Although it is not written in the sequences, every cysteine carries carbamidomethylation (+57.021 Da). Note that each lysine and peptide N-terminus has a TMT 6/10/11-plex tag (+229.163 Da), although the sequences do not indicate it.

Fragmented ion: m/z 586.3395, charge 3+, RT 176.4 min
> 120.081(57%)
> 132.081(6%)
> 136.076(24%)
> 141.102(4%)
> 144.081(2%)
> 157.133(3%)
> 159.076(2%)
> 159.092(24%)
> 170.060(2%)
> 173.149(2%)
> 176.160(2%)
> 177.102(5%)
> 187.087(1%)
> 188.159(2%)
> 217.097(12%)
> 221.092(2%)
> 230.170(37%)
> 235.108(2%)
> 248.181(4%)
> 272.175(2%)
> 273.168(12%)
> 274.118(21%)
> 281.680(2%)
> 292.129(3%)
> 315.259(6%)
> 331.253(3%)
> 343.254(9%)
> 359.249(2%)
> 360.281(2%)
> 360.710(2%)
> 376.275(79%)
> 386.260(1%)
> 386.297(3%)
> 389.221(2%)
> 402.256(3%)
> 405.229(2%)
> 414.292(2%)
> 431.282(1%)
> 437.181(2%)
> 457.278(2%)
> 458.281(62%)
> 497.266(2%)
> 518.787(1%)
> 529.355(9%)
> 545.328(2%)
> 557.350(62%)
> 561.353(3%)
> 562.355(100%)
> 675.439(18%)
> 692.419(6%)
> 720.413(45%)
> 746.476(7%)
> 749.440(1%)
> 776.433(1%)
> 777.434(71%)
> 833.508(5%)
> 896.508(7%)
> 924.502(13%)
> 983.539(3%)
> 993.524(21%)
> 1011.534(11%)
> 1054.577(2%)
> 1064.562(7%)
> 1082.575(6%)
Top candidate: IDVYGFSALWK (confidence 99%)
Theoretical neutral mass: 1755.9965 Da; Backbone bonds with an ion: 10 of 10; Observed mass: 1755.997 Da; Stretches of unproven order: none
Fragment assignments:
- 562.355: y2
- 376.275: y1
- 777.434: b5
- 458.281: b2
- 557.350: b3
- 120.081: Imm-F
- 720.413: b4
- 230.170: tag ion
- 136.076: Imm-Y
- 159.092: Imm-W
- 993.524: b7-H2O
- 274.118: internal GFS-H2O
- 675.439: y3
- 924.502: b6
- 273.168: y2-NH3 2+
- 217.097: internal FS-H2O
- 1011.534: b7
- 529.355: a3
- 343.254: b1
- 746.476: y4
- 896.508: a6
- 1064.562: b8-H2O
- 692.419: a4
- 1082.575: b8
- 315.259: a1
- 833.508: y5
- 983.539: a7
- 292.129: internal GFS
- 545.328: y2-NH3
- 235.108: internal FS
- 359.249: y1-NH3
- 1054.577: a8
- 281.680: y2 2+
- 159.076: internal SA
- 221.092: internal YG
- 749.440: a5

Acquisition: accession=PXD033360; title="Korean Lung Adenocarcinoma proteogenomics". organism=Homo sapiens. Experimental condition: material: lung tissue; clinical group: never-smoker lung adenocarcinoma without EGFR or ALK alteration; extract: tryptic peptides, high-pH reversed-phase fraction, global proteome; fraction: 2. The proteins were cleaved with trypsin. Fragmentation was carried out by HCD, with Q Exactive as the instrument.